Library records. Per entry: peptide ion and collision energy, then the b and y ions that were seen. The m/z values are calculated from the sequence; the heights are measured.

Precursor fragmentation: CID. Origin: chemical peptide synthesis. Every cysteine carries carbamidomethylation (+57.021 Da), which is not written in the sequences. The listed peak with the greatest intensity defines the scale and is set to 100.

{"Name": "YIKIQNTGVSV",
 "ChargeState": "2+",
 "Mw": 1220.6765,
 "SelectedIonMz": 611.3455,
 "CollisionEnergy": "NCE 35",
 "mz": [205.118,277.155,304.187,361.208,405.250,459.756,462.256,509.290,518.334,529.814,552.806,576.299,646.392,704.357,760.435,817.441,861.483,918.504,945.536,1017.573,1058.620,1104.605],
 "intensity": [38,22,3,5,15,3,14,15,18,4,46,50,49,12,21,40,18,9,76,100,1,3],
 "annotation": ["y2","b2","y3","y4","b3","b8^2+","y5","b9^2+","b4","y10^2+","b10^2+","y6","b5","y7","b6","y8","b7","b8","y9","b9","y10","b10"]}

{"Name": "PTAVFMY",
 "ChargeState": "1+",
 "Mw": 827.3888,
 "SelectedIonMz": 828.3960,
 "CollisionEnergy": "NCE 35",
 "mz": [270.145,313.122,369.213,460.190,516.282,559.258,630.296,647.322],
 "intensity": [7,3,29,4,45,3,3,100],
 "annotation": ["b3","y2","b4","y3","b5","y4","y5","b6"]}

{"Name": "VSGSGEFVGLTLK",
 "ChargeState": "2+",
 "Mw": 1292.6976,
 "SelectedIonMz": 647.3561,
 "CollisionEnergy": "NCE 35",
 "mz": [187.108,244.129,260.197,331.161,361.245,388.183,474.329,482.279,517.225,525.795,531.350,554.306,597.822,630.419,664.294,763.362,777.487,820.384,906.529,933.468,963.551,1034.515,1050.583,1107.604,1147.599,1194.636],
 "intensity": [7,2,8,13,48,4,18,3,20,4,100,44,70,52,13,35,80,8,29,28,66,6,20,89,7,19],
 "annotation": ["b2","b3","y2","b4","y3","b5","y4","y9^2+","b6","y10^2+","y5","y11^2+","y12^2+","y6","b7","b8","y7","b9","y8","b10","y9","b11","y10","y11","b12","y12"]}

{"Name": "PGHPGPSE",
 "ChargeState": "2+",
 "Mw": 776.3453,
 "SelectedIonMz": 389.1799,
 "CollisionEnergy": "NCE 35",
 "mz": [148.060,155.081,223.611,292.140,312.143,315.653,332.145,340.654,389.167,446.215,486.219,543.267,623.278,630.299,680.300],
 "intensity": [6,4,3,60,24,21,24,6,9,24,100,7,3,13,6],
 "annotation": ["y1","b2","b5^2+","b3","y6^2+","b7^2+","y3","y7^2+","y4","b5","y5","b6","y6","b7","y7"]}

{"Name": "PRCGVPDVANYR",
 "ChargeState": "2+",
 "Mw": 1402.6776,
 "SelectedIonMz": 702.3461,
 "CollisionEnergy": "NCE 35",
 "mz": [254.161,338.182,414.192,452.225,471.213,476.737,523.262,533.759,570.282,615.290,622.331,653.820,667.334,737.358,782.361,834.410,881.430,933.479,952.467,990.500,1066.510,1150.531,1229.573],
 "intensity": [4,2,2,1,1,1,4,3,11,2,100,5,2,2,83,27,4,2,4,6,5,13,5],
 "annotation": ["b2","y2","b3","y3","b4","b9^2+","y4","b10^2+","b5","b11^2+","y5","y11^2+","b6","y6","b7","y7","b8","y8","b9","y9","b10","y10","b11"]}

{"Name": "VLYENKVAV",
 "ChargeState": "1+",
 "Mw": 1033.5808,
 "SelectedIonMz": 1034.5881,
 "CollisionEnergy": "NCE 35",
 "mz": [416.287,505.266,530.330,619.309,659.372,747.404,822.436,846.472,917.509,935.520],
 "intensity": [2,3,3,6,2,21,5,100,49,1],
 "annotation": ["y4","b4","y5","b5","y6","b6","y7","b7","b8","y8"]}

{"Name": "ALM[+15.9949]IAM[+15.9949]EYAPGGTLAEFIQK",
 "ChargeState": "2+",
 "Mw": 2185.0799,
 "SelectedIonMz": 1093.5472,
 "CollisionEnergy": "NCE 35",
 "mz": [388.255,516.285,535.324,663.320,664.366,735.404,792.363,848.488,927.969,949.535,955.426,1001.487,1006.557,1026.464,1063.578,1160.631,1180.538,1231.668,1237.559,1338.607,1394.731,1451.691,1522.728,1523.774,1651.771,1670.809,1741.847,1798.839,1911.923],
 "intensity": [1,2,5,3,4,4,6,3,2,2,19,2,3,65,6,100,2,27,1,1,10,2,3,7,4,4,2,3,3],
 "annotation": ["y3","b5","y4","b6","y5","y6","b7","y7","y17^2+","y8","b8","y18^2+","y9","b9","y10","y11","b11","y12","b12","b13","y13","b14","b15","y14","b16","y15","y16","b17","b18"]}

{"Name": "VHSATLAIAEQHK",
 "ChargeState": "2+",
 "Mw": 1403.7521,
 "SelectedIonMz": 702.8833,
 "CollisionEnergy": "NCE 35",
 "mz": [237.135,284.172,324.167,395.204,412.230,455.261,496.251,541.273,584.820,609.336,612.310,629.831,653.349,680.373,725.394,793.457,796.431,864.494,909.515,993.536,1010.563,1081.600,1168.632,1258.654],
 "intensity": [22,6,12,9,6,9,9,16,25,28,44,25,53,38,28,19,34,16,56,12,19,25,100,9],
 "annotation": ["b2","y2","b3","b4","y3","y8^2+","b5","y4","y11^2+","b6","y5","b12^2+","y12^2+","b7","y6","b8","y7","b9","y8","b10","y9","y10","y11","b12"]}

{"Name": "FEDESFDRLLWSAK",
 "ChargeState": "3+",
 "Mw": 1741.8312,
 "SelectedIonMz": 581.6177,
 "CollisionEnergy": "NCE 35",
 "mz": [277.118,392.145,491.261,568.317,611.833,676.354,733.867,798.870],
 "intensity": [7,1,2,2,6,9,100,16],
 "annotation": ["b2","b3","y4","y9^2+","y10^2+","y11^2+","y12^2+","b13^2+"]}

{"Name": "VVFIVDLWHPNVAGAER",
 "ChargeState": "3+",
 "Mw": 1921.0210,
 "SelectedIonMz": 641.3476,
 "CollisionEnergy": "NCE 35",
 "mz": [199.144,301.666,346.213,407.214,432.220,459.297,475.744,555.311,558.365,568.783,603.837,625.325,673.392,682.839,732.373,786.476,788.915,813.421,862.449,911.984,972.555],
 "intensity": [3,2,6,3,2,6,13,2,5,14,3,7,1,23,46,3,13,3,100,1,3],
 "annotation": ["b2","y6^2+","b3","y8^2+","y4","b4","y9^2+","b9^2+","b5","y10^2+","b10^2+","y11^2+","b6","y12^2+","y13^2+","b7","y14^2+","y8","y15^2+","y16^2+","b8"]}

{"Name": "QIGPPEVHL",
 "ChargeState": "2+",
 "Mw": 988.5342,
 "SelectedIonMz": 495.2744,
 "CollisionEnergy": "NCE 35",
 "mz": [242.150,249.140,269.161,297.666,299.171,346.192,368.229,374.703,396.224,429.727,431.245,594.325,622.320,691.377,748.399,858.447],
 "intensity": [9,2,18,1,4,42,24,100,1,21,1,35,2,10,38,2],
 "annotation": ["b2","y4^2+","y2","y5^2+","b3","y6^2+","y3","y7^2+","b4","b8^2+","y8^2+","y5","b6","y6","y7","b8"]}

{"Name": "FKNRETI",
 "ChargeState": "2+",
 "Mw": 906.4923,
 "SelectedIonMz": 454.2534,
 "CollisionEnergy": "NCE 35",
 "mz": [233.150,276.171,316.672,338.182,380.719,388.706,390.214,518.293,546.315,632.336,675.357,760.431,776.405],
 "intensity": [7,17,2,6,29,46,1,7,3,100,14,3,5],
 "annotation": ["y2","b2","y5^2+","b5^2+","y6^2+","b6^2+","b3","y4","b4","y5","b5","y6","b6"]}

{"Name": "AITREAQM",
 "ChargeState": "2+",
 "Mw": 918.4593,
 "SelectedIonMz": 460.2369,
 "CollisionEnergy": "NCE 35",
 "mz": [150.058,185.128,221.642,278.117,286.176,317.652,321.682,349.154,368.176,385.711,424.718,442.277,478.197,571.320,634.298,642.357,735.345,770.416],
 "intensity": [22,17,1,14,7,1,2,12,10,60,14,93,7,8,7,39,63,100],
 "annotation": ["y1","b2","b4^2+","y2","b3","y5^2+","b6^2+","y3","y6^2+","b7^2+","y7^2+","b4","y4","b5","y5","b6","y6","b7"]}

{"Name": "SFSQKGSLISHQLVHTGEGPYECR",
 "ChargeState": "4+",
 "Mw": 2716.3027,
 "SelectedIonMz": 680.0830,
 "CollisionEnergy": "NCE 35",
 "mz": [235.108,318.161,335.150,362.658,391.169,455.690,464.192,474.761,515.909,518.277,534.724,550.630,561.595,578.293,584.313,586.807,590.606,603.254,627.255,628.300,635.315,646.334,650.836,652.788,665.341,665.995,695.006,707.378,709.330,714.013,722.347,724.308,752.047,756.912,773.359,781.330,795.061,799.397,825.442,828.408,835.431,841.889,848.404,877.431,885.405,904.476,910.372,941.947,948.515,967.394,968.997,997.508,998.489,1035.547,1068.442,1070.516,1205.500],
 "intensity": [8,4,29,25,12,4,12,8,4,17,42,33,17,21,38,12,25,29,21,29,17,71,33,25,100,29,8,42,12,29,12,38,8,75,21,62,38,8,62,88,21,29,4,8,33,8,12,17,8,33,21,29,8,8,21,12,8],
 "annotation": ["b2","b6^2+","y2","y5^2+","y6^2+","y7^2+","y3","b9^2+","y13^3+","b10^2+","y9^2+","b15^3+","y14^3+","b5","b16^3+","b11^2+","y15^3+","y10^2+","y4","y16^3+","b6","b18^3+","b12^2+","y11^2+","b19^3+","y17^3+","y18^3+","b13^2+","y12^2+","y19^3+","b7","y5","b21^3+","b14^2+","y13^2+","y6","b22^3+","y21^3+","b15^2+","y22^3+","b8","y14^2+","b23^3+","y23^3+","y15^2+","b17^2+","y7","y16^2+","b9","y8","b18^2+","b19^2+","y17^2+","b10","y9","y19^2+","y10"]}